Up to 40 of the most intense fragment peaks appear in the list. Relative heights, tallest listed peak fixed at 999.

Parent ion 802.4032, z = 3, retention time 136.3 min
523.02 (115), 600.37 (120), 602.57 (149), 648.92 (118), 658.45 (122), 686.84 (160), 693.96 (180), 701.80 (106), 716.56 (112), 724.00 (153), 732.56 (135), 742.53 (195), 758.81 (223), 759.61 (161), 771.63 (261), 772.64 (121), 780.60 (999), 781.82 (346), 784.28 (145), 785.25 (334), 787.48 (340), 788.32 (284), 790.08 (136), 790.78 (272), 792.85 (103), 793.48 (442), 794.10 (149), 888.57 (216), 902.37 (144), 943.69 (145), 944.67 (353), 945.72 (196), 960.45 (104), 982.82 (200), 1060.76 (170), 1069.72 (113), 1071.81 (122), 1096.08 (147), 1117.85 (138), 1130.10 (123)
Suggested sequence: unidentified

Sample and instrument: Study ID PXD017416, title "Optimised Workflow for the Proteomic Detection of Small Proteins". Biological source: Bacillus subtilis subsp. subtilis str. 168. Sample conditions: strain: 168 trp+; material: cells; extract: Lys-C digest; method: LTQ Orbitrap Elite, CID. The method of fragmentation was CID. The fragment scans are low resolution (about ±0.5 m/z).